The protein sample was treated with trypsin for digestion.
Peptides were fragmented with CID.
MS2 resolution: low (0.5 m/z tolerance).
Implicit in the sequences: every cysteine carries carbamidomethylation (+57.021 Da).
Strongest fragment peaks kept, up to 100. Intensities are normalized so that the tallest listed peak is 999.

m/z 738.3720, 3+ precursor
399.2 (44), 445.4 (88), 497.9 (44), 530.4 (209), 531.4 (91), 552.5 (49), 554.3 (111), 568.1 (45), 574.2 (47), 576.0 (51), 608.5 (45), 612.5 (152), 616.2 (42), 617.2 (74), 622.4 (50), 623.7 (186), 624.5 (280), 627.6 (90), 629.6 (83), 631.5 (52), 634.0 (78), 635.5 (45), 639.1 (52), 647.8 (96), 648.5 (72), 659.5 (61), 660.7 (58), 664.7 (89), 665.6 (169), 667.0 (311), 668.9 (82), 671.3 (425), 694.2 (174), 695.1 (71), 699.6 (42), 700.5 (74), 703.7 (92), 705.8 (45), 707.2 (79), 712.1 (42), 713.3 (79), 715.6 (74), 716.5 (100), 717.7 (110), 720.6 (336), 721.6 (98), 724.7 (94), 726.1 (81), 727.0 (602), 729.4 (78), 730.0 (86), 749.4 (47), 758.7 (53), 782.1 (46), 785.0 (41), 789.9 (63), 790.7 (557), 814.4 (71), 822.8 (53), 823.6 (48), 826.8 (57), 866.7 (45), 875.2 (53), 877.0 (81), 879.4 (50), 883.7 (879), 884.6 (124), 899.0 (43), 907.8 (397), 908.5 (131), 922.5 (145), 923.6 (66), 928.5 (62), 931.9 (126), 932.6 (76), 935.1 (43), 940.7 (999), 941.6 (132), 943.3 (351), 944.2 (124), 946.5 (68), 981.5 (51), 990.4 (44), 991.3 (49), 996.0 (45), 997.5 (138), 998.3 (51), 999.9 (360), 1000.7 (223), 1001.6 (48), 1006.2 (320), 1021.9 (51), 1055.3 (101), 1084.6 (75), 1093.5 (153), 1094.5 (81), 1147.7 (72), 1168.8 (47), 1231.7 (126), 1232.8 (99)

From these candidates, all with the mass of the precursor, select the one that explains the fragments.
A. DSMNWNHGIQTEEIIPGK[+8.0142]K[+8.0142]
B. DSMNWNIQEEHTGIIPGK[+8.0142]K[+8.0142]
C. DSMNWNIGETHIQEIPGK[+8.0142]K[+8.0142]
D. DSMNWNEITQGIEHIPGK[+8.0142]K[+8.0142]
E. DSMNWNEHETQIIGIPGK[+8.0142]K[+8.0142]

Answer: D

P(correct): 0.99
Ion assignments:
ion	m/z
y16^2+	940.7
y15^2+	883.7
y14^2+	790.7
y17^3+	671.3
y17^2+	1006.2
y11^2+	612.5
y16^3+	627.6
y4	445.4
y12^2+	668.9
y9^2+	497.9
b8	990.4
b5-18	616.2